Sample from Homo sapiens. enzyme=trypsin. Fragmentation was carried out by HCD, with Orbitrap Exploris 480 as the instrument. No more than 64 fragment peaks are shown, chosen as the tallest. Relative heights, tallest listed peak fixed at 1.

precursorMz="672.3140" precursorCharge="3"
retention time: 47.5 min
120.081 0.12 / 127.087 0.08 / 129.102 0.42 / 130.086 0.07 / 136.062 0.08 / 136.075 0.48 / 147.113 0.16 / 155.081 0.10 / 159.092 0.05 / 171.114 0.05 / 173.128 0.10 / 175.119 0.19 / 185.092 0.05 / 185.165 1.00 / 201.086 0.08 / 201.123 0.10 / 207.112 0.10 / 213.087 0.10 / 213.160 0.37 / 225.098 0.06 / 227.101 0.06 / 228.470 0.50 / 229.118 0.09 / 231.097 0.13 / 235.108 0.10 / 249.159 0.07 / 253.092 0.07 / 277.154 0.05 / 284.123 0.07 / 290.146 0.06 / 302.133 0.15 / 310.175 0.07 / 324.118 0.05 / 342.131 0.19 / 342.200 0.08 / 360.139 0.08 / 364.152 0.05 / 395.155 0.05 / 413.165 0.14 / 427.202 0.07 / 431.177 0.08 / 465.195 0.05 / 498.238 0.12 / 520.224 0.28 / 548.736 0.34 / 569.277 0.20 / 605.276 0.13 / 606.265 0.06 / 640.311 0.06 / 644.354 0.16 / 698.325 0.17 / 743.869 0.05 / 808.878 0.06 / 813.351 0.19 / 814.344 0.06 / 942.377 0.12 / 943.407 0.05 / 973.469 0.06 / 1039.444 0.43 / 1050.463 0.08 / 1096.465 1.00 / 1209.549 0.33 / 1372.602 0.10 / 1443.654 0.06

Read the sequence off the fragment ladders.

The 3+ precursor at m/z 672.3140 corresponds to a neutral mass of 2013.920 Da.

y series | from C-terminus | start H2O + H+ (19.018):
y1 175.119: +156.101 = R
y2 290.146: +115.027 = tentatively D
y3 427.202: +137.056 = H
y4 498.238: +71.036 = A
y5 569.277: +71.039 = A
y6 698.325: +129.048 = E
y7 813.351: +115.026 = D
y8 942.377: +129.026 = E
y9 1039.444: +97.067 = P
y10 1096.465: +57.021 = G
y11 1209.549: +113.084 = L/I
y12 1372.602: +163.053 = Y
y13 1443.654: +71.052 = A
Taking the last y ion from MH+ leaves 571.27 = a gap, not read here

Series: b; read from: N-terminus; start: a proton (1.007):
b2 213.160: +212.153 = a gap (could be L/I + V, in either order)
b3 342.200: +129.040 = E

Given the precursor mass, the b ion at 342.200 and the y ion at 1443.654 break bonds that are 230.08 apart: a gap (could be E + T, in either order)

The steps fix [gap 212.153]E[gap 230.08]AYLGPEDEAAH[gap 115.027]R, where a mass stands for residues that they leave open. Leu and Ile weigh the same, so both are written L.

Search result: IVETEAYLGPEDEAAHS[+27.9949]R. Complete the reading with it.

IV accounts for the 212.153 gap (calc. 212.152).
TE accounts for the 230.08 gap (calc. 230.090).
S[+27.9949] accounts for the 115.027 gap (calc. 115.027).
Its calculated mass is 2013.928 Da, and the precursor gives 2013.920.

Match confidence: 0.90
Peak assignments: int. GP-CO (127.087), imm Y (136.075), int. GP (155.081), int. LG (171.114), y1 (175.119), a2 (185.165), int. EA (201.086), int. VE-CO (201.123), int. AY-CO (207.112), int. ET-H2O (213.087), b2 (213.160), int. HS[+27.9949]-CO (225.098), int. PE (227.101), int. VE (229.118), int. ET (231.097), int. AY (235.108), int. YL-CO (249.159), int. HS[+27.9949] (253.092), int. YL (277.154), int. GPE (284.123), y2 (290.146), int. TEA (302.133), int. PED-H2O (324.118), int. PED (342.131), b3 (342.200), int. ETE (360.139), int. EAY (364.152), y3 (427.202), int. ETEA (431.177), int. TEAY (465.195), y4 (498.238), y9 2+ (520.224), y10 2+ (548.736), y5 (569.277), y11 2+ (605.276), y6 (698.325), y7 (813.351), y8 (942.377), y9 (1039.444), y10 (1096.465), y11 (1209.549), y12 (1372.602), y13 (1443.654)